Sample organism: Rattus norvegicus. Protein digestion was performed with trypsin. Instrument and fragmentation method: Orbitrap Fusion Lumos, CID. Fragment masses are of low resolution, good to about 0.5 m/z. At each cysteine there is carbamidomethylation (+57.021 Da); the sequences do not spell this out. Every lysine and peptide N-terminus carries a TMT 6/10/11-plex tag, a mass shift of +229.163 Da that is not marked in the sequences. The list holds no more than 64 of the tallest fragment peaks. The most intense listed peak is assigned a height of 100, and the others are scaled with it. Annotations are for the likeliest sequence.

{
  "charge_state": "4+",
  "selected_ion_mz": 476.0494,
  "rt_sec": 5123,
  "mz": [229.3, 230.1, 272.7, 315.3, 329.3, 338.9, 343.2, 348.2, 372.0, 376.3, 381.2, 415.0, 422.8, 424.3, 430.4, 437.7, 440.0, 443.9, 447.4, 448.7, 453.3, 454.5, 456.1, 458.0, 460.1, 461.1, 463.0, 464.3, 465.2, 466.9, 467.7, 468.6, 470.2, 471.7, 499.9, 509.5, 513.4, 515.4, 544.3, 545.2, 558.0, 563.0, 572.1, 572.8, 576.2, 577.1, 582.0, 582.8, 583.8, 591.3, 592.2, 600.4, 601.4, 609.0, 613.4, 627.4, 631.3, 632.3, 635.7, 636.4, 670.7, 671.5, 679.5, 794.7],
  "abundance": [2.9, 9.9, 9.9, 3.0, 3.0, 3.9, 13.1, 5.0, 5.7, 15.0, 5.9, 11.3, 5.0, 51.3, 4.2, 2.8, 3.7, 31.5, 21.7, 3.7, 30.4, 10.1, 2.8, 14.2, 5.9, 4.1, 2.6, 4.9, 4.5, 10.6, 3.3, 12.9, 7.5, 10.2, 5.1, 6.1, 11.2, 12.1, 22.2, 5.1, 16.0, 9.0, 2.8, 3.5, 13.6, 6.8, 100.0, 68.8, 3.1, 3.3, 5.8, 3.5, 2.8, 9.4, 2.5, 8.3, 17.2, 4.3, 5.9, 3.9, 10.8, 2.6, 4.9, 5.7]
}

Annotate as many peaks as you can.
y(3)²⁺ at 272.7, b(4)²⁺ at 343.2, y(1) at 376.3, b(7)³⁺ at 424.3, y(2) at 447.4, b(8)³⁺ at 453.3, precursor-H2O⁴⁺ at 471.7, y(3) at 544.3, y(3) isotope at 545.2, y(7)²⁺ at 609.0, y(4)-H2O at 613.4, y(4) at 631.3, y(4) isotope at 632.3

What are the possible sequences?
ARVEKVESPAK - 0.99